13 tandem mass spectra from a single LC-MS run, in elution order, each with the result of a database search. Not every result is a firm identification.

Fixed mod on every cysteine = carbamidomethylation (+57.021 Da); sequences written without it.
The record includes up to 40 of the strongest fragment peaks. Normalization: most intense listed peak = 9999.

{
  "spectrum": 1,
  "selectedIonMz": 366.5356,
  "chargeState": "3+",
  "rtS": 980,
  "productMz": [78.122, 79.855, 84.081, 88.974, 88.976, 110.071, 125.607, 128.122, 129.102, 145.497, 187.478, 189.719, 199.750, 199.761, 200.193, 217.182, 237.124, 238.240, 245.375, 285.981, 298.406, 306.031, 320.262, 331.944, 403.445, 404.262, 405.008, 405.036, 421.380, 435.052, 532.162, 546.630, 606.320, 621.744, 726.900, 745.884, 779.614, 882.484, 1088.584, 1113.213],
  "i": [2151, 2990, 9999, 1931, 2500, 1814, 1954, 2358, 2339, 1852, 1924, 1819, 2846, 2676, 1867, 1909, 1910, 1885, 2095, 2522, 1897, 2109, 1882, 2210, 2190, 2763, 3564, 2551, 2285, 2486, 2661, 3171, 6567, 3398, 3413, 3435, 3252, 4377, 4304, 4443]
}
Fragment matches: y3+ (404.262); y5+ (606.320); y1-H2O+ (129.102); imm. K-NH3 (84.081)
Ranking: {"KYTVSDTRK": "unlikely, 25%"}
Measured neutral mass: 1096.585 Da

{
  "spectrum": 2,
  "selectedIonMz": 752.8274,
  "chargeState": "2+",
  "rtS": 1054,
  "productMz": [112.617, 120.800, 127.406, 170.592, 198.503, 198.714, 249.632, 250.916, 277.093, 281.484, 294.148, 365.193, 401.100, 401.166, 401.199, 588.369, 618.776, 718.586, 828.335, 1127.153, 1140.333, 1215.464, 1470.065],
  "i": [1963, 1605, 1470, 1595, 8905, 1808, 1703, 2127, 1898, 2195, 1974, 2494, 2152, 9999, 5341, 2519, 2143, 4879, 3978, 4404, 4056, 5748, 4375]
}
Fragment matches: none made
Ranking: unknown
Measured neutral mass: 1503.640 Da

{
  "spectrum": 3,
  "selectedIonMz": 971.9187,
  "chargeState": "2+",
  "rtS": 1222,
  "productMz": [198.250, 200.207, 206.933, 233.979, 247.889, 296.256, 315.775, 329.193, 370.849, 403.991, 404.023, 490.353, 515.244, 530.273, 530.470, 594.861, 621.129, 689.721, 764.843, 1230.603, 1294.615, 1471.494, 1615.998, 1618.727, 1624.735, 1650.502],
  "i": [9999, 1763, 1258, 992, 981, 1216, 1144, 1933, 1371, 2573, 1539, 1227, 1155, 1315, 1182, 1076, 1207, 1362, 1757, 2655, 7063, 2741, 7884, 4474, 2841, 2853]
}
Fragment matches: none made
Ranking: no reliable match
Measured neutral mass: 1941.823 Da

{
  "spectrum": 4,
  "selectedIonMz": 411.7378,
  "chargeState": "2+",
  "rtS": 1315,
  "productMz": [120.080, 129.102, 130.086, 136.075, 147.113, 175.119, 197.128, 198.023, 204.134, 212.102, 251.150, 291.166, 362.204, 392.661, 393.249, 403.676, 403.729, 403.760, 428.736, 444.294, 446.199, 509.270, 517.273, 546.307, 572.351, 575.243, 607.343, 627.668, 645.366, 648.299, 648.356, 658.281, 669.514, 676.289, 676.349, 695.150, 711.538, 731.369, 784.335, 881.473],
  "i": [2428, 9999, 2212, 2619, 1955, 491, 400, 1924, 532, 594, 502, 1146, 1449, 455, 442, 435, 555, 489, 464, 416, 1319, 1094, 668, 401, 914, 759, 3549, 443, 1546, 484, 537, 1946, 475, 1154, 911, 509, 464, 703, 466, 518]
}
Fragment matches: none made
Ranking: unassigned
Measured neutral mass: 821.461 Da

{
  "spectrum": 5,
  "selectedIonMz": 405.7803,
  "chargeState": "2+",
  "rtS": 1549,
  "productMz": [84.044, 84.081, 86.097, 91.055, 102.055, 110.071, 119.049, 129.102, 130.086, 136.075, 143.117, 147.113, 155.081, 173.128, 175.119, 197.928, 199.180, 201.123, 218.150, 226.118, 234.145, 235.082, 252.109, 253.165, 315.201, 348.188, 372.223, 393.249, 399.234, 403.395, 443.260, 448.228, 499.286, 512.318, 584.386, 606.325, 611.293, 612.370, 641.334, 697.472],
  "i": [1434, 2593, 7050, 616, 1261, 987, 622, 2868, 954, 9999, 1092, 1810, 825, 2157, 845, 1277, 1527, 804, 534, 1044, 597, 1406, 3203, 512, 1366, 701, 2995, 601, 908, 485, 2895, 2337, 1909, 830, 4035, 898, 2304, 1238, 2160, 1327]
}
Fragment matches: y1+ (147.113); y2+ (218.150); y3+ (315.201); y5+ (584.386); y6+ (697.472); y1-H2O+ (129.102); y1-NH3+ (130.086); y2-NH3+ (201.123); a2+ (199.180); imm. K-NH3 (84.081); imm. L/I (86.097)
Ranking: {"LIIRPAK": "probable, 90%"}
Molecular formula: C38H71N11O8 | Backbone bonds with an ion: 5 of 6 | Measured neutral mass: 809.546 Da | Stretches of unproven order: I3-R4
Likely also present: NHPVYYAGPAK, 3+, precursor 406.21. Ions: b2+ (252.109); y4+ (372.223); y5+ (443.260); b4+ (448.228); y6+ (606.325); b5+ (611.293)

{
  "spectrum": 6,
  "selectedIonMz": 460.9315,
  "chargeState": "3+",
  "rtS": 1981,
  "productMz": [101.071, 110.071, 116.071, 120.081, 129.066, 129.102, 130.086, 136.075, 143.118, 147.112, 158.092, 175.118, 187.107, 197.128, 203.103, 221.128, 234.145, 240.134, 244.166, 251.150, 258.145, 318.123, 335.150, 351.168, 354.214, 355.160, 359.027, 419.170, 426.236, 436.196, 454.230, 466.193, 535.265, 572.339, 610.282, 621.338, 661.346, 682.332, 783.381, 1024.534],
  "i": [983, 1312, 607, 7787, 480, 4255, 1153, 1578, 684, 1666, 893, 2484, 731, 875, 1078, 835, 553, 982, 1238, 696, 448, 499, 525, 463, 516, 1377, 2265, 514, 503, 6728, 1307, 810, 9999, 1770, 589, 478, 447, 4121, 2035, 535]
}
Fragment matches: y1+ (147.112); y2+ (244.166); y5+ (572.339); b2+ (251.150); y1-H2O+ (129.102); y1-NH3+ (130.086); y3-H2O+ (354.214); b6-H2O+ (621.338); imm. Q (101.071); imm. H (110.071)
Ranking: {"IHTSTVAVSIQPK": "probable, 85%"}
Molecular formula: C61H105N17O19 | Backbone bonds with an ion: 4 of 12 | Measured neutral mass: 1379.773 Da | Stretches of unproven order: I1-H2, T3-V8, S9-Q11
Likely also present: EKDVQTFVTCR, 3+, precursor 461.56. Ions: y1+ (175.118); b2+ (258.145); y2+ (335.150); y3+ (436.196); y4+ (535.265); y5+ (682.332); y6+ (783.381)

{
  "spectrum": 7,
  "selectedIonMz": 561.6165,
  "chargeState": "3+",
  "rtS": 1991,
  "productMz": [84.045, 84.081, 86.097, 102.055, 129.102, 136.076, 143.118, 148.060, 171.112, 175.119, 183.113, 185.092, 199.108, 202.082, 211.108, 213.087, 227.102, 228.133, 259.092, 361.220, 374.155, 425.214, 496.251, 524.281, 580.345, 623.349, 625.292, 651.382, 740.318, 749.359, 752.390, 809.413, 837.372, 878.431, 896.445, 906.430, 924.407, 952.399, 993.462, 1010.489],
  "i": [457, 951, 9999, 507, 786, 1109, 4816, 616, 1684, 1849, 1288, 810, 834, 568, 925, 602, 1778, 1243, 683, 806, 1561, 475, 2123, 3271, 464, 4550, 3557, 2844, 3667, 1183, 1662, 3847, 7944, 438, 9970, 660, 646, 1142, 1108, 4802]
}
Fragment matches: y1+ (175.119); b8+ (924.407); imm. E-H2O (84.045); imm. L/I (86.097); imm. E (102.055); imm. Y (136.076)
Ranking: {"TRSETAYDAITPTTR": "possible, 45%", "FICQSCRRGVFPR": "unlikely, 5%"}
Measured neutral mass: 1681.828 Da
Likely also present: INSGEVYSVR, 2+, precursor 562.29. Ions: b2+ (228.133); y3+ (361.220); y4+ (524.281); y5+ (623.349); y6+ (752.390); y7+ (809.413); y8+ (896.445); y9+ (1010.489)

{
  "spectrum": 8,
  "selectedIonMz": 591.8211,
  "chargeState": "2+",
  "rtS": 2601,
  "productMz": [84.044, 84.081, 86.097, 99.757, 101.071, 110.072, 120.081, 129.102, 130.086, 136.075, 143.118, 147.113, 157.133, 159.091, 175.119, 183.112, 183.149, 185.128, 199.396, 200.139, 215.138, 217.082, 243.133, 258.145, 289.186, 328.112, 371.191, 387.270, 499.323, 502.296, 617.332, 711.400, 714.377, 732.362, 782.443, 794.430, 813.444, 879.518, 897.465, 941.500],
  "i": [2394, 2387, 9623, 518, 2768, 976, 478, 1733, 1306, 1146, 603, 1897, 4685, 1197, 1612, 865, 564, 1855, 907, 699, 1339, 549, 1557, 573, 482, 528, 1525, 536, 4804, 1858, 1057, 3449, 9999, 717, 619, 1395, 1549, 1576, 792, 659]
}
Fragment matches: none made
Ranking: not identified
Measured neutral mass: 1181.628 Da
Part of the spectrum fits: LEQVPDDVIR, 2+, precursor 592.32. Ions: y1+ (175.119); b2+ (243.133); b3+ (371.191); y3+ (387.270); y4+ (502.296); y6+ (714.377); y7+ (813.444); y8+ (941.500)

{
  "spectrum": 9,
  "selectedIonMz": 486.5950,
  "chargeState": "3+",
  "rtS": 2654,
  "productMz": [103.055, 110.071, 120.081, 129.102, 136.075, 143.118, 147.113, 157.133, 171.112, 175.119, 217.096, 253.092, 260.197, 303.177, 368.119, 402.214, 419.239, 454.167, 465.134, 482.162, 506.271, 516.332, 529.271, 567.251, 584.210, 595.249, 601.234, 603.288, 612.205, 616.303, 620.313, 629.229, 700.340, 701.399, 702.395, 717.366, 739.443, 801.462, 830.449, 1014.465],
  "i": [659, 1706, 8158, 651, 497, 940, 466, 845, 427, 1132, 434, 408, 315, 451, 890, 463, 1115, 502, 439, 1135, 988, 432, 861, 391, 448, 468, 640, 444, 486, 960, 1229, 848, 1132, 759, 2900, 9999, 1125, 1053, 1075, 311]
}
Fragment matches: y1+ (147.113); y2+ (260.197); y6+ (739.443); y1-H2O+ (129.102); a2+ (157.133); imm. F (120.081)
Ranking: {"ALFGDNTPRPELK": "possible, 40%"}
Measured neutral mass: 1456.763 Da
Likely also present: FNDDHIPNSPFR, 3+, precursor 486.90. Ions: y1+ (175.119); y3+ (419.239); y4+ (506.271); y5+ (620.313); b5+ (629.229); y6+ (717.366); y7+ (830.449)

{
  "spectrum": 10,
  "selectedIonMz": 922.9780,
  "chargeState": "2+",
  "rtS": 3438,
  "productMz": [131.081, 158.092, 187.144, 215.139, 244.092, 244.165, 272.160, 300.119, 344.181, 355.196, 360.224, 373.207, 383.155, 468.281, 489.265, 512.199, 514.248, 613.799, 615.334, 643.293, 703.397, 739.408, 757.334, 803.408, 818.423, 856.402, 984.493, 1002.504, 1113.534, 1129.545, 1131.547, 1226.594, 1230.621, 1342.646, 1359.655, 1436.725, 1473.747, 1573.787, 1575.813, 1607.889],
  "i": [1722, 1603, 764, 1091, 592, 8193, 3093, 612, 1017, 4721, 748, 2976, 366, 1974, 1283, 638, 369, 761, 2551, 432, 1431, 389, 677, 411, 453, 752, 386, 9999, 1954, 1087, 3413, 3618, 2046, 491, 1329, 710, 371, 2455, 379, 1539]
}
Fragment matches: none made
Ranking: none found
Measured neutral mass: 1843.941 Da

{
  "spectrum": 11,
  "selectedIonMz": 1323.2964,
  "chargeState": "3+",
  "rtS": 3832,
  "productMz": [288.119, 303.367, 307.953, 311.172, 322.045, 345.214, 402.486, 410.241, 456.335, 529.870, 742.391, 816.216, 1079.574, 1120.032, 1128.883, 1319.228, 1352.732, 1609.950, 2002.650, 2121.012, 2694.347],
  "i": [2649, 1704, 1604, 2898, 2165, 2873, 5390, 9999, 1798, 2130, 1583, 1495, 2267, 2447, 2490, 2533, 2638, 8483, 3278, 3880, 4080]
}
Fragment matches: none made
Ranking: no peptide assigned
Measured neutral mass: 3966.867 Da

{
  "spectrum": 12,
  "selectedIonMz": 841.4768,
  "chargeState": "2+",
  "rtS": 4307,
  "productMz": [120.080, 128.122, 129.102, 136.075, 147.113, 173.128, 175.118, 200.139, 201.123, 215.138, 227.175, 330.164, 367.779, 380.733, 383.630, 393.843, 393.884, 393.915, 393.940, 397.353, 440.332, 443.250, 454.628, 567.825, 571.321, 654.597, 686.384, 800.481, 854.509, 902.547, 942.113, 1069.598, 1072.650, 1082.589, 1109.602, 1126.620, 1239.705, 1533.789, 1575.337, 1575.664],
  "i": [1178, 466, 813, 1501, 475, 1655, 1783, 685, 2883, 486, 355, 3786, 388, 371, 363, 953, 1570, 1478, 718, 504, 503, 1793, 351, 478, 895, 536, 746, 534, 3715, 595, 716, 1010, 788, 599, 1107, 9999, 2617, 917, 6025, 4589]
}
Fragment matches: y1+ (175.118); y7+ (854.509); y9+ (1069.598); y10+ (1126.620); y11+ (1239.705); b2+ (201.123); b3+ (330.164); b4+ (443.250); y10-NH3+ (1109.602); a2+ (173.128); internal LI (227.175)
Ranking: {"SLELIGNTPLIQLDR": "probable, 95%"}
Molecular formula: C74H128N20O24 | Backbone bonds with an ion: 7 of 14 | Measured neutral mass: 1680.939 Da | Stretches of unproven order: S1-L2, N7-T8, P9-D14

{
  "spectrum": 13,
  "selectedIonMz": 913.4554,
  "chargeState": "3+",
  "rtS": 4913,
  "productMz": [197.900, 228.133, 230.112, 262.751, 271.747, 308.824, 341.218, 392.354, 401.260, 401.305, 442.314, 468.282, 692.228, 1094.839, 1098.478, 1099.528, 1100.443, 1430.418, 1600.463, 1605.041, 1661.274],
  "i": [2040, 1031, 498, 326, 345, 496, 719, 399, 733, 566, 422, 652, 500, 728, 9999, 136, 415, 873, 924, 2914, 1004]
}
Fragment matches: none made
Ranking: unknown
Measured neutral mass: 2737.344 Da

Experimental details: Organism of origin: Schistosoma mansoni. The sample: material: esophageal fragment of adult worm; time: adult, 45 days after mouse infection. Digested with trypsin. Tandem mass spectra were obtained on Q Exactive HF.